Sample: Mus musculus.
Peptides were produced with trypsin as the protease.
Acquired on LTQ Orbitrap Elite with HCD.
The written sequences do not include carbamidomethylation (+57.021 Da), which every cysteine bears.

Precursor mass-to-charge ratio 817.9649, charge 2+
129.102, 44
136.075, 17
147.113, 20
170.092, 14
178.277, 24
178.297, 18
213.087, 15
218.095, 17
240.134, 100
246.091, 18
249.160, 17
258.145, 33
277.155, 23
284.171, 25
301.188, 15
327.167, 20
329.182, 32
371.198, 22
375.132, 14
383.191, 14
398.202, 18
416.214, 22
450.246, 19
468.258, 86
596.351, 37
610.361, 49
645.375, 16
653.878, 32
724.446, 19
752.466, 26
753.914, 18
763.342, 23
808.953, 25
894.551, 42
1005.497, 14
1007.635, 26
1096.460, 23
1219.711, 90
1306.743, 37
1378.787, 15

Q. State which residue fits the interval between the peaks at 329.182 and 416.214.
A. It works out to 87.032, which fits serine (S) (residue mass 87.032).

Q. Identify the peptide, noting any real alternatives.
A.
1. GSLASPDLGLKKPSHK, high

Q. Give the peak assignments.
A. 240.134 b3-H2O, 1219.711 y11, 468.258 y4, 610.361 y11 2+, 129.102 y1-H2O, 894.551 y8, 596.351 y5, 1306.743 y12, 258.145 b3, 653.878 y12 2+, 329.182 b4, 1007.635 y9, 808.953 precursor-H2O 2+, 284.171 y2, 416.214 b5, 147.113 y1, 450.246 y4-H2O, 724.446 y6, 398.202 b5-H2O, 213.087 internal PD, 301.188 a4, 383.191 internal PDLG

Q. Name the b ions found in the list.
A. b3, b4 and b5.

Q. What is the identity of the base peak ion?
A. The ion observed at m/z 240.134 is b3-H2O. It represents the first 3 residues (GSL), charge 1+ after loss of water.

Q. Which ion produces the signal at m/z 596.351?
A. The annotation at m/z 596.351 is y5, which stands for the last 5 residues (KPSHK), charge 1+.

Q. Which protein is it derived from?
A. Tudor domain-containing protein 6 (Tdrd6, P61407), residues 1722 to 1737.